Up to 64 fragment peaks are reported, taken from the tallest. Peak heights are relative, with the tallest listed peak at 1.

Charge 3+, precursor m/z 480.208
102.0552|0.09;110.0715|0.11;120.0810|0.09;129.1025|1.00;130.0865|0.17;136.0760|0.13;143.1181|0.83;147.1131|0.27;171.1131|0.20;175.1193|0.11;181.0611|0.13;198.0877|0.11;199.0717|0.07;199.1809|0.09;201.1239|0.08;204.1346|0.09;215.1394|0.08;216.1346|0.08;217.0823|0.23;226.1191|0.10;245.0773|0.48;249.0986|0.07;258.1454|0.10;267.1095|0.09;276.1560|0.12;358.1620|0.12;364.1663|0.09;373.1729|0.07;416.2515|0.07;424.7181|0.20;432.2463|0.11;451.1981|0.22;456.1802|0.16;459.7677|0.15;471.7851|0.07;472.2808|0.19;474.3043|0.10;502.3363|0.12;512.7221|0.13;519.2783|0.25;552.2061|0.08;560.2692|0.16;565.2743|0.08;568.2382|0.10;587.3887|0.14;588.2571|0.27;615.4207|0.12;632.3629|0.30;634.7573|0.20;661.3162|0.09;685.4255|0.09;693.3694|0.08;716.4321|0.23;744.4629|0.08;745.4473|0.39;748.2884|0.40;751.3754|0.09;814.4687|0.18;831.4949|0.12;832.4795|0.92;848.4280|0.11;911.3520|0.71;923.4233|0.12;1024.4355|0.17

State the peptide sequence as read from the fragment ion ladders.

Precursor (3+) at m/z 480.208: neutral mass 1437.602 Da.

Reading the y ions from the C-terminus, with water plus a proton (19.018) as the start:
y1 147.1131: +128.0953 = K
y2 204.1346: +57.0215 = G
y3 364.1663: +160.0317 = C(+57.02)
y4 451.1981: +87.0318 = S
y5 588.2571: +137.0590 = H
y6 748.2884: +160.0313 = C(+57.02)
y7 911.3520: +163.0636 = Y
y8 1024.4355: +113.0835 = L/I
Final y -> MH+: 414.17 = an unread stretch

The steps fix [414.17]LYC(cam)HSC(cam)GK, where a mass stands for residues that they leave open. L is written for L/I.

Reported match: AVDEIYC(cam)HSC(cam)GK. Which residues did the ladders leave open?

- AVDE: calculated 414.175, observed 414.17
The peptide's calculated mass is 1437.602 Da.

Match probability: 99%
What each peak is: 102.0552 = Imm-E | 110.0715 = Imm-H | 129.1025 = y(1)-H2O | 130.0865 = y(1)-NH3 | 136.0760 = Imm-Y | 143.1181 = a(2) | 147.1131 = y(1) | 171.1131 = b(2) | 204.1346 = y(2) | 258.1454 = a(3) | 358.1620 = internal DEI | 364.1663 = y(3) | 451.1981 = y(4) | 456.1802 = y(7)^2 | 512.7221 = y(8)^2 | 568.2382 = y(9)-H2O^2 | 588.2571 = y(5) | 634.7573 = y(10)^2 | 748.2884 = y(6) | 911.3520 = y(7) | 1024.4355 = y(8)